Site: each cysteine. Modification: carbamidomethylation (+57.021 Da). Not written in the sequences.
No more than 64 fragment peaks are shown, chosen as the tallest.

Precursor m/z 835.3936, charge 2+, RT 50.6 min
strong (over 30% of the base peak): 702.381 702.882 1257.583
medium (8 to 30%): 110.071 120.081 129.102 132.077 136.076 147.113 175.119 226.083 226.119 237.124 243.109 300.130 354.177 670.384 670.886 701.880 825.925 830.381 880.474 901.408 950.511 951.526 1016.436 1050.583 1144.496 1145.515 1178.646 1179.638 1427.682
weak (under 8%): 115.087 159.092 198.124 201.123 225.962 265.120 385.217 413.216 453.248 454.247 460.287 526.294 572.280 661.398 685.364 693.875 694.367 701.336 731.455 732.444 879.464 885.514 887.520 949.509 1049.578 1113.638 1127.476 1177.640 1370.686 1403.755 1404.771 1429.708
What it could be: {"NQGLLQDAEESFYR": "99%"}
Modified residues: none; Error: -1.0 ppm; Bonds covered: 10 of 13; Precursor neutral mass: 1668.773 Da; Order not shown by the fragments: N1-Q2, S11-Y13
Fragment ions:
mz,ion
120.081,imm. F
136.076,imm. Y
175.119,y_1
226.083,b_2-NH3
243.109,b_2
300.130,b_3
413.216,b_4
526.294,b_5
572.280,y_4
701.336,y_5
830.381,y_6
901.408,y_7
1016.436,y_8
1127.476,y_9-NH3
1144.496,y_9
1257.583,y_10
1370.686,y_11
1427.682,y_12

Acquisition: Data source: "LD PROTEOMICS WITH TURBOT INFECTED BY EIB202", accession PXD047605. The sample is from Scophthalmus maximus. Sample conditions: material: liver lipid droplets; time: 48 hours post-injection; treatment: PBS injection (control). Cleaved with trypsin. Instrument: Q Exactive HF; fragmentation: HCD.